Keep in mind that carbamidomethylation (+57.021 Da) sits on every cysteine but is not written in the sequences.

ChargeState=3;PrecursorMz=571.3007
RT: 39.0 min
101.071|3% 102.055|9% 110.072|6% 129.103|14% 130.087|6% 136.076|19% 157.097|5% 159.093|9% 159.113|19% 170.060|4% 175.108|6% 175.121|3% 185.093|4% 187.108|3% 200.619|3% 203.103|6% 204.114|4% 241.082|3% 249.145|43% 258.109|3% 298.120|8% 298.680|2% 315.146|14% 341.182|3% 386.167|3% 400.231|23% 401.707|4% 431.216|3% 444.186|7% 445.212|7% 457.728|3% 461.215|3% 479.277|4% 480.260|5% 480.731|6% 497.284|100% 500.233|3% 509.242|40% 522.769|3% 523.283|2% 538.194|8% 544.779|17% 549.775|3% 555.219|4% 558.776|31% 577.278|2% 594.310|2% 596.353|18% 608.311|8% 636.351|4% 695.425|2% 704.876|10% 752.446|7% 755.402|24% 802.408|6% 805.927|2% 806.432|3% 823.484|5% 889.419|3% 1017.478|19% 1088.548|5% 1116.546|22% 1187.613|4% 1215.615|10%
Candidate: TTTHRYEAGVVPPGAR
How sure: very high
Monoisotopic mass: 1710.8802 Da
Error: +0.1 ppm
Intensity explained: 77%
Precursor neutral mass: 1710.880 Da
Cleavage: one end was not made by the enzyme
Order taken from the database: R5-E7, P13-A15
Ion assignments: y5 = 497.284, y5^2 = 249.145, b9^2 = 509.242, b10^2 = 558.776, y14^2 = 755.402, y4 = 400.231, b10 = 1116.546, b9 = 1017.478, imm Y = 136.076, y6 = 596.353, internal-GV-CO = 129.103, y13^2 = 704.876, b11 = 1215.615, imm E = 102.055, b11^2 = 608.311, y8 = 752.446, b7^2 = 445.212, b2 = 203.103, b8^2 = 480.731, imm H = 110.072, a2 = 175.108, a10 = 1088.548, y9 = 823.484, y5-NH3 = 480.260, internal-GV = 157.097, a11 = 1187.613, b2-H2O = 185.093, y12^2 = 636.351, y1 = 175.121, internal-EAG = 258.109, y4^2 = 200.619, b7 = 889.419, b10-H2O^2 = 549.775, y15^2 13C = 806.432, b9-H2O^2 = 500.233, y6^2 = 298.680, y7 = 695.425, y15^2 = 805.927

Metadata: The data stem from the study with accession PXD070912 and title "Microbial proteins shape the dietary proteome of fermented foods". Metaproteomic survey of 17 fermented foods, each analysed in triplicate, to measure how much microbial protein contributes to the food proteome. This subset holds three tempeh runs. Protease: trypsin. Note that the data were acquired on Orbitrap Exploris 480 with HCD fragmentation.